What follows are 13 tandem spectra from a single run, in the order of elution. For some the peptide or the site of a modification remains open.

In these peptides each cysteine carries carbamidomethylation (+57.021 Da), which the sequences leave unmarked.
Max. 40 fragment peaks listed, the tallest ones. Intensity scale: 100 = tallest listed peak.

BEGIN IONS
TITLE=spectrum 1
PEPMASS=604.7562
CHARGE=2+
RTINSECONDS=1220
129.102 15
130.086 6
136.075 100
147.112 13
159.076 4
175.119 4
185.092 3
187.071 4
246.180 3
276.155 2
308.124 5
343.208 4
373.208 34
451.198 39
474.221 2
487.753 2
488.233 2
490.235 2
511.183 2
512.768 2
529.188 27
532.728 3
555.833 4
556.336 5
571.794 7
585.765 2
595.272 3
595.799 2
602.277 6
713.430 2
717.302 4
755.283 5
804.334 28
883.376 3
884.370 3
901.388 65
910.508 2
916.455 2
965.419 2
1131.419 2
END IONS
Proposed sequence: SGYPSDNN[Deamidated]PEK, probability 0.95 or SGYPSDN[Deamidated]NPEK, probability 0.05
The site of the modification is ambiguous.
Modifications: deamidation on N8
Theoretical neutral mass: 1207.4993 Da
Matched intensity: 83%
From protein: Uncharacterized protein (CTM46_04625, A0A2D3LJS8)
Residues whose order the peaks leave open: S1-G2
Matched peaks (top candidate): 136.075 [imm(Y)] | 901.388 [y8] | 451.198 [y8²⁺] | 373.208 [y3] | 804.334 [y7] | 529.188 [PSDNN[Deamidated] internal] | 129.102 [y1-H2O] | 147.112 [y1] | 602.277 [y5] | 130.086 [y1-NH3] | 308.124 [b3] | 717.302 [y6] | 185.092 [PS internal] | 883.376 [y8-H2O] | 532.728 [y9²⁺] | 488.233 [y4] | 276.155 [y2]

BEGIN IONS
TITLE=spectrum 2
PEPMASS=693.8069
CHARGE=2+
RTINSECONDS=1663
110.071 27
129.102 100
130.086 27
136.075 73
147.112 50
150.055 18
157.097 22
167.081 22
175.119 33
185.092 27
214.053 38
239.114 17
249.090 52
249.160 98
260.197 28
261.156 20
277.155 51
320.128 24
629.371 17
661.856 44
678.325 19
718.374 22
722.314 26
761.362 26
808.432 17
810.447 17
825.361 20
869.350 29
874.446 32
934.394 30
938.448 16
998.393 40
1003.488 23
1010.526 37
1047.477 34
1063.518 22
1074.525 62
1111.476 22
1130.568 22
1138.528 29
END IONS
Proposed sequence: TM[Oxidation]AELM[Dioxidation]DMLQR, probability 0.20 or TM[Oxidation]AELMDM[Dioxidation]LQR, probability 0.15
The site of the modification is ambiguous.
Matched peaks (top candidate): 249.090 [b2] | 175.119 [y1] | 1138.528 [y9] | 185.092 [b2-CH4SO] | 320.128 [b3] | 825.361 [y6] | 938.448 [y7]

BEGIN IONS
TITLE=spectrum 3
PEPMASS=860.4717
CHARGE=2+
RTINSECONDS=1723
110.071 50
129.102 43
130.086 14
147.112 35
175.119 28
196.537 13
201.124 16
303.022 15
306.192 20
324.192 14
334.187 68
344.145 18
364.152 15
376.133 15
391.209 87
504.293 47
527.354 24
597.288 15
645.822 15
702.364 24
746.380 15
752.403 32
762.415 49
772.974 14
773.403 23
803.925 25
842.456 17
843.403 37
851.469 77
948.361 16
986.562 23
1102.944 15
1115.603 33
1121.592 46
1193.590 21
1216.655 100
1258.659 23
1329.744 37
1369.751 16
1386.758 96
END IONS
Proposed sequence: [Delta:H(2)C(2)]-LGHGLTEESSRPLVAK, probability 0.90
Modifications: an acetaldehyde adduct on the N-terminus
Theoretical neutral mass: 1718.9315 Da
Matched intensity: 68%
Residues whose order the peaks leave open: L1-G2, E8-R11, V14-A15
Matched peaks: 1216.655 [y11] | 1386.758 [y13] | 391.209 [b4] | 851.469 [prec-H2O²⁺] | 334.187 [b3] | 110.071 [imm(H)] | 762.415 [y14²⁺] | 504.293 [b5] | 129.102 [y1-H2O] | 1329.744 [y12] | 147.112 [y1] | 1115.603 [y10] | 527.354 [y5] | 702.364 [b13²⁺] | 986.562 [y9] | 1193.590 [b11] | 306.192 [a3] | 201.124 [y2-NH3] | 645.822 [b12²⁺] | 130.086 [y1-NH3]

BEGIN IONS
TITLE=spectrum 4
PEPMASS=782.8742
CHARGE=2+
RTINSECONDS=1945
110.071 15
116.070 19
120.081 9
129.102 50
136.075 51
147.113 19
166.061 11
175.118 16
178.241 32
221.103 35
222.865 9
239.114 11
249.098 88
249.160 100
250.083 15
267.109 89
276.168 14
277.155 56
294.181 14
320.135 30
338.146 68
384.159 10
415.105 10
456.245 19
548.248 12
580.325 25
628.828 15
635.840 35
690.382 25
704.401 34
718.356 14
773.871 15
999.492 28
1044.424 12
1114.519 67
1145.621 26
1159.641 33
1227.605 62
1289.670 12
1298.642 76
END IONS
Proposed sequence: EHALDM[Dioxidation]ANYLVTR, probability 0.85
Modifications: dioxidation on M6
Theoretical neutral mass: 1563.7351 Da
Matched intensity: 63%
Residues whose order the peaks leave open: M6-V11
Matched peaks: 249.160 [YL-CO internal] | 267.109 [b2] | 249.098 [b2-H2O] | 1298.642 [y11] | 338.146 [b3] | 1114.519 [y9] | 1227.605 [y10] | 277.155 [YL internal] | 136.075 [imm(Y)] | 320.135 [b3-H2O] | 999.492 [y8] | 175.118 [y1] | 773.871 [prec-H2O²⁺] | 110.071 [imm(H)] | 718.356 [y12²⁺] | 276.168 [y2] | 548.248 [b5-H2O] | 239.114 [a2]

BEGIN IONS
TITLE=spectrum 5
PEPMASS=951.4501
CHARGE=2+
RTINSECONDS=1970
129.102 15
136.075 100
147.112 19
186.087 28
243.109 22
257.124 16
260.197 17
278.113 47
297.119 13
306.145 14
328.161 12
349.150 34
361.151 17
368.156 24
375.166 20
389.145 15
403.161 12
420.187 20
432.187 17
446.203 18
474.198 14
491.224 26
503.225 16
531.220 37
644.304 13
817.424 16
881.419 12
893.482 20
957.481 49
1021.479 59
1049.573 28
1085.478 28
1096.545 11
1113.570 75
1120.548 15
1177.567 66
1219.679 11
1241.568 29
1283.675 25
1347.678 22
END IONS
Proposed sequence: AAYNAGIGVGM[Oxidation]NMNM[Dioxidation]VIK, probability 0.20 or AAYNAGIGVGM[Oxidation]NM[Dioxidation]NMVIK, probability 0.15
The site of the modification is ambiguous.
Matched peaks (top candidate): 136.075 [imm(Y)] | 1177.567 [y11-CH4SO] | 1021.479 [b11] | 957.481 [b11-CH4SO] | 531.220 [b6-NH3] | 349.150 [AYN internal] | 1241.568 [y11] | 1085.478 [y9] | 491.224 [b5] | 243.109 [NAG internal] | 1347.678 [y13-CH4SO] | 420.187 [b4] | 147.112 [y1] | 260.197 [y2] | 361.151 [GVGM[Oxidation] internal] | 817.424 [b9] | 1120.548 [y10-CH4SO] | 129.102 [y1-H2O] | 306.145 [b3] | 474.198 [b5-NH3] | 644.304 [b7-NH3] | 881.419 [y7] | 403.161 [b4-NH3]

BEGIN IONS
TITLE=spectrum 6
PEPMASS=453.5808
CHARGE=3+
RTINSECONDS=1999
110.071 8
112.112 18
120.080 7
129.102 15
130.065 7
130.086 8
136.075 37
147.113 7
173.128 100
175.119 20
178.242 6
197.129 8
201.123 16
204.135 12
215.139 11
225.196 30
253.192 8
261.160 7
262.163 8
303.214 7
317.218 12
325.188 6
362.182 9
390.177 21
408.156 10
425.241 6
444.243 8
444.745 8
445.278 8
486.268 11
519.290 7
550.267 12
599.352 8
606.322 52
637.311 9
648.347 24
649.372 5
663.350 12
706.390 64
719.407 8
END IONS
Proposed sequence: [Delta:H(2)C(2)]-LIGDNTISSEKR, probability 0.85
Modifications: an acetaldehyde adduct on the N-terminus
Theoretical neutral mass: 1357.7201 Da
Matched intensity: 24%
Residues whose order the peaks leave open: L1-I2, G3-D4, N5-T6, S9-E10
Matched peaks: 606.322 [y5] | 225.196 [a2] | 175.119 [y1] | 112.112 [a1] | 719.407 [y6] | 253.192 [b2] | 519.290 [y4] | 303.214 [y2] | 425.241 [b4]

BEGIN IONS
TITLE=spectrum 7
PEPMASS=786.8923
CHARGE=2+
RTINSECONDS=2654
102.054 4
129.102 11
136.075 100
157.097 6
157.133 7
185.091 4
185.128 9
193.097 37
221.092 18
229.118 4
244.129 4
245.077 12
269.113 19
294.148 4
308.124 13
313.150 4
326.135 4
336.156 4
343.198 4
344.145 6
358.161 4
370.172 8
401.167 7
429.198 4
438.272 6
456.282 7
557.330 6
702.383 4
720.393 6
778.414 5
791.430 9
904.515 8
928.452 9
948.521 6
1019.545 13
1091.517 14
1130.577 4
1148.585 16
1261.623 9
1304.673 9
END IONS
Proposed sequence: VDKLTYALDEVGYS, probability 0.99
Modifications: none
Theoretical neutral mass: 1571.7719 Da
Matched intensity: 85%
Peptide ends: one end was not made by the enzyme
Residues whose order the peaks leave open: V1-K3, Y13-S14
Matched peaks: 136.075 [imm(Y)] | 193.097 [GY-CO internal] | 269.113 [y2] | 221.092 [GY internal] | 1148.585 [b10] | 308.124 [y3-H2O] | 1019.545 [b9] | 245.077 [DE internal] | 129.102 [VG-CO internal] | 791.430 [b7] | 1304.673 [b12] | 185.128 [AL internal] | 904.515 [b8] | 456.282 [b4] | 157.133 [AL-CO internal] | 401.167 [DEVG internal] | 720.393 [b6] | 157.097 [VG internal] | 557.330 [b5] | 438.272 [b4-H2O] | 344.145 [DEV internal] | 343.198 [b3] | 326.135 [y3] | 358.161 [LDE internal] | 229.118 [LD internal] | 1130.577 [b10-H2O] | 429.198 [ALDE internal] | 336.156 [TYA internal] | 244.129 [DK internal] | 702.383 [b6-H2O] | 102.054 [imm(E)]

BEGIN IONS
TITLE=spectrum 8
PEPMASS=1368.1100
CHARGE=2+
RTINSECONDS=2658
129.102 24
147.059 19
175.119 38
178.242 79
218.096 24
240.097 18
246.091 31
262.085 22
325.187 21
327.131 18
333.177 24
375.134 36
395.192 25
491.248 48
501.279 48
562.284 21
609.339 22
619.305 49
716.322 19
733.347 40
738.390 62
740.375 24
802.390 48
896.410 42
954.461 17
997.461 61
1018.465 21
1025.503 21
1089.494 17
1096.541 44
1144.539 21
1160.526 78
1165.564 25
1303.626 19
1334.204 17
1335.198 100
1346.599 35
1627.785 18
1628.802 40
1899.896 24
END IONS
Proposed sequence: CAE[Methyl]QGFE[Methyl]PVNTQWYTYNGAGTGEK, probability 0.30
Matched peaks: 997.461 [y10] | 619.305 [y7] | 491.248 [y5] | 896.410 [y9] | 733.347 [y8] | 375.134 [b3] | 1346.599 [y12] | 129.102 [y1-H2O] | 333.177 [y3] | 562.284 [y6] | 716.322 [y8-NH3]

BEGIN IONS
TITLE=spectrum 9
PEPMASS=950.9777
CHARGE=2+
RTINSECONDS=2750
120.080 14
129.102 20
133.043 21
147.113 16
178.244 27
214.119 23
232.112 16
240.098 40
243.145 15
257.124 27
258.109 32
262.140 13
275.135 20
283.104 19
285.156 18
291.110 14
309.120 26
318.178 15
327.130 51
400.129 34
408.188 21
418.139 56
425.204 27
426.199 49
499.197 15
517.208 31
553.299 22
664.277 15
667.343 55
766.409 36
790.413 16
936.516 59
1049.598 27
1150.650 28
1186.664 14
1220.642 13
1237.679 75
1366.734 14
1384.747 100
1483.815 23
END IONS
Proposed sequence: [Acetyl]-NTCVFSTLGIVNKYDK, probability 0.85
Modifications: acetylation on the N-terminus
Theoretical neutral mass: 1899.9400 Da
Matched intensity: 71%
Residues whose order the peaks leave open: N1-T2, G9-I10
Matched peaks: 1384.747 [y12] | 1237.679 [y11] | 936.516 [y8] | 418.139 [b3] | 667.343 [y5] | 240.098 [b2-H2O] | 766.409 [y6] | 400.129 [b3-H2O] | 258.109 [b2] | 517.208 [b4] | 1150.650 [y10] | 425.204 [y3] | 1049.598 [y9] | 1483.815 [y13] | 214.119 [VN internal] | 553.299 [y4] | 133.043 [imm(C(cam))] | 129.102 [y1-H2O] | 147.113 [y1] | 243.145 [NK internal] | 499.197 [b4-H2O] | 664.277 [b5] | 1366.734 [y12-H2O] | 120.080 [imm(F)] | 262.140 [y2] | 1220.642 [y11-NH3]

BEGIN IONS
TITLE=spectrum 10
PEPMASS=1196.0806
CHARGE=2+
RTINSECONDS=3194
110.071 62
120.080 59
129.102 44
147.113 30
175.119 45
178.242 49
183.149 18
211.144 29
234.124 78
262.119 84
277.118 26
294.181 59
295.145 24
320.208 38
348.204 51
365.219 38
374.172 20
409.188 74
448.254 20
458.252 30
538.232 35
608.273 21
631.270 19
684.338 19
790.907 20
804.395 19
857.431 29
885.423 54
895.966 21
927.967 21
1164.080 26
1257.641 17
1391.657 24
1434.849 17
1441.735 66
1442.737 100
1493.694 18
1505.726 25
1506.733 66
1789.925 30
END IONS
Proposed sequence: NFFEPLHPSFFELTTAM[Oxidation]AFK at M+1, probability 0.90
Modifications: oxidation on M17
Theoretical neutral mass: 2389.1453 Da
Matched intensity: 76%
Residues whose order the peaks leave open: N1-F2, P5-H7, P8-T14, T15-M17
Matched peaks: 1442.737 [y13-CH4SO iso1] | 262.119 [b2] | 234.124 [a2] | 409.188 [b3] | 1441.735 [y13-CH4SO] | 1506.733 [y13 iso1] | 110.071 [imm(H)] | 120.080 [imm(F)] | 294.181 [y2] | 885.423 [b7] | 348.204 [PLH internal] | 129.102 [y1-H2O] | 365.219 [y3] | 538.232 [b4] | 147.113 [y1] | 857.431 [a7] | 211.144 [PL internal] | 277.118 [FE internal] | 1505.726 [y13] | 295.145 [FF internal] | 1391.657 [y12-NH3] | 608.273 [PSFFE internal] | 374.172 [FEP internal] | 448.254 [y4-CH4SO] | 684.338 [y6] | 183.149 [PL-CO internal]

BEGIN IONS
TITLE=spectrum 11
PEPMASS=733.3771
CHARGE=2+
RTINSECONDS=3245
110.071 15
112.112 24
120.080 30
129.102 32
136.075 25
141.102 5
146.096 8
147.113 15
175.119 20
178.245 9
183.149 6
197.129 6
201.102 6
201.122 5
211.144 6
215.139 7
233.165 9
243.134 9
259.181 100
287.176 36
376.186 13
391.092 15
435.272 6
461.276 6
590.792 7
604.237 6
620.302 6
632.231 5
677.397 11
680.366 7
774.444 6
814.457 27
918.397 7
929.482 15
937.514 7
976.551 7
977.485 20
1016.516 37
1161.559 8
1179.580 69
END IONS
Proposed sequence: [Delta:H(2)C(2)]-FLYSDHEIFLR, probability 0.65
Matched peaks: 259.181 [a2] | 1179.580 [y9] | 1016.516 [y8] | 287.176 [b2] | 120.080 [imm(F)] | 814.457 [y6] | 136.075 [imm(Y)] | 175.119 [y1] | 110.071 [imm(H)] | 929.482 [y7] | 677.397 [y5] | 243.134 [EI internal] | 146.096 [a1] | 1161.559 [y9-H2O] | 215.139 [EI-CO internal] | 918.397 [b7] | 435.272 [y3]

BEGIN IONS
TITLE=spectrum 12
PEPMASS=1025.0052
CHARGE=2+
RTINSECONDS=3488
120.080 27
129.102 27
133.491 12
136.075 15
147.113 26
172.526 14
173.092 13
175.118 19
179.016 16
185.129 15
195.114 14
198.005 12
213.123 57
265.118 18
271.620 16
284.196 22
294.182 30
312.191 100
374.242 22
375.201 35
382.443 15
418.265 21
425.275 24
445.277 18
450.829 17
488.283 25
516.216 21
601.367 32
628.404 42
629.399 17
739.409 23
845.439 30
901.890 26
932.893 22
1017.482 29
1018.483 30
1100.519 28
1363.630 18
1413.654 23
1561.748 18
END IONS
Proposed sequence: [Acetyl]-LGVLFNAQM[Oxidation]GDEDLLAER, probability 0.90
Modifications: acetylation on the N-terminus and oxidation on M9
Theoretical neutral mass: 2047.9885 Da
Matched intensity: 59%
Residues whose order the peaks leave open: L1-G2, F5-N6, A7-M9, G10-D11, E12-D13, A16-E17
Matched peaks: 312.191 [b3] | 213.123 [b2] | 375.201 [y3] | 601.367 [y5] | 1018.483 [y9 iso1] | 294.182 [b3-H2O] | 845.439 [y7] | 1017.482 [y9] | 1100.519 [y10-CH4SO] | 120.080 [imm(F)] | 488.283 [y4] | 425.275 [b4] | 739.409 [b7-H2O] | 1413.654 [y13-CH4SO] | 284.196 [a3] | 175.118 [y1] | 1363.630 [y12] | 185.129 [a2] | 195.114 [b2-H2O]

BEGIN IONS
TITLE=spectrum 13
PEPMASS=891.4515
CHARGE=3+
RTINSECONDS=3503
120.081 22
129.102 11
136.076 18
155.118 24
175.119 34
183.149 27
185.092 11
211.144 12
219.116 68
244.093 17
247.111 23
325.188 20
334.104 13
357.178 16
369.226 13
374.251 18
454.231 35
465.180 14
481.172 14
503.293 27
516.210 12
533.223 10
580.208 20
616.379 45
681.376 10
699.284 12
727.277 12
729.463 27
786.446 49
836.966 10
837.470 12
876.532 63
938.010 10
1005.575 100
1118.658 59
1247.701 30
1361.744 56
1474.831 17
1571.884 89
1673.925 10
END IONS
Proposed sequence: M[Oxidation]VW[Dioxidation]DFATTTPINEIEFILEAKR, probability 0.90
Modifications: oxidation on M1 and dioxidation on W3
Theoretical neutral mass: 2671.3204 Da
Matched intensity: 91%
Residues whose order the peaks leave open: M1-V2, A20-K21
Matched peaks: 1005.575 [y8] | 1571.884 [y13] | 219.116 [a2] | 876.532 [y7] | 1118.658 [y9] | 1361.744 [y11] | 786.446 [y13²⁺] | 616.379 [y5] | 454.231 [PINE internal] | 175.119 [y1] | 1247.701 [y10] | 183.149 [PI-CO internal] | 503.293 [y4] | 729.463 [y6] | 247.111 [b2] | 120.081 [imm(F)] | 325.188 [PIN internal] | 580.208 [b4] | 374.251 [y3] | 244.093 [NE internal] | 1474.831 [y12] | 357.178 [INE internal] | 465.180 [b3] | 481.172 [W[Dioxidation]DF internal] | 334.104 [W[Dioxidation]D internal] | 516.210 [b4-CH4SO] | 837.470 [y14²⁺ iso1] | 211.144 [PI internal] | 699.284 [a5] | 727.277 [b5] | 681.376 [y11²⁺] | 938.010 [y16²⁺] | 836.966 [y14²⁺]

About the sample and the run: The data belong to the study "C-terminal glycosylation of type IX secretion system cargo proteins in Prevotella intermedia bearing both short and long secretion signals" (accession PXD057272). Sample: Prevotella intermedia ATCC 25611 = DSM 20706. Proteolytic enzyme: trypsin. Acquired on Orbitrap Fusion Lumos.